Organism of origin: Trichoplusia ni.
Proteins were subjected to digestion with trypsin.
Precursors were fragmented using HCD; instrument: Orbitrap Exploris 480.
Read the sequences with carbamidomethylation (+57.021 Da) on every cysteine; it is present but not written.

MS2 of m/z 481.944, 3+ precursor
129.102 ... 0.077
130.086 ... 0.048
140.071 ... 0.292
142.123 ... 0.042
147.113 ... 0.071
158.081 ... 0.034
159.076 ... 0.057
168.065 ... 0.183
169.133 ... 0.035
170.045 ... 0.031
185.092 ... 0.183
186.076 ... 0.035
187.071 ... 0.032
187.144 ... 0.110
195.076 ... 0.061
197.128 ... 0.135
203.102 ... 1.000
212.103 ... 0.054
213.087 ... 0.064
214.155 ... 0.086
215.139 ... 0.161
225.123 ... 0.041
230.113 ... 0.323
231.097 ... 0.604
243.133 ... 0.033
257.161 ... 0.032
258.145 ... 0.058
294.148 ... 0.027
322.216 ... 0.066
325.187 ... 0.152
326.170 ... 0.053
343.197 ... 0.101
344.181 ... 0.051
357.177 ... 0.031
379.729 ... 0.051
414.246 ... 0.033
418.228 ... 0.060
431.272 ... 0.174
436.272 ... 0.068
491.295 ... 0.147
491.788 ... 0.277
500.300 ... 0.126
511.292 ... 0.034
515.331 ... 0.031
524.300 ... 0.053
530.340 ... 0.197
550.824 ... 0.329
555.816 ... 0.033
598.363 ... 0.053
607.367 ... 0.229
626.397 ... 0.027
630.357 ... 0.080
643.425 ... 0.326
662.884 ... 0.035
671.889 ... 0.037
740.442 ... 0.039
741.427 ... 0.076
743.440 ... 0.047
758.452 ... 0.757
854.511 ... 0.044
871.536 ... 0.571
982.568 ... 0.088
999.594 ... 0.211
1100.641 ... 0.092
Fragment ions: {"y1-H2O": 129.102, "y1-NH3": 130.086, "y1": 147.113, "internal-LT-CO": 187.144, "internal-LT-H2O": 197.128, "a2": 203.102, "internal-TQ-H2O": 212.103, "b2-H2O": 213.087, "internal-LT": 215.139, "internal-EL-H2O": 225.123, "internal-TQ": 230.113, "b2": 231.097, "internal-EL": 243.133, "y4-NH3++": 257.161, "y2-NH3": 258.145, "y5++": 322.216, "internal-LTQ-H2O": 325.187, "b3-H2O": 326.170, "internal-LTQ": 343.197, "b3": 344.181, "internal-QID": 357.177, "y6++": 379.729, "y3-NH3": 414.246, "y3": 431.272, "y7++": 436.272, "y8-H2O++": 491.295, "y8-NH3++": 491.788, "y8++": 500.300, "y4": 530.340, "y9++": 550.824, "y10-H2O++": 598.363, "y10++": 607.367, "y5-NH3": 626.397, "y5": 643.425, "y11-H2O++": 662.884, "y11++": 671.889, "y6-H2O": 740.442, "y6-NH3": 741.427, "y6": 758.452, "y7-NH3": 854.511, "y7": 871.536, "y8-NH3": 982.568, "y8": 999.594, "y9": 1100.641}
Candidate sequences:
- TELTQIDLVRQK: very high
Modifications: none | Molecular formula: C62H110N18O21 | Theoretical neutral mass: 1442.8093 Da | Peptide ends: one end was not made by the enzyme | Order taken from the database: R10-Q11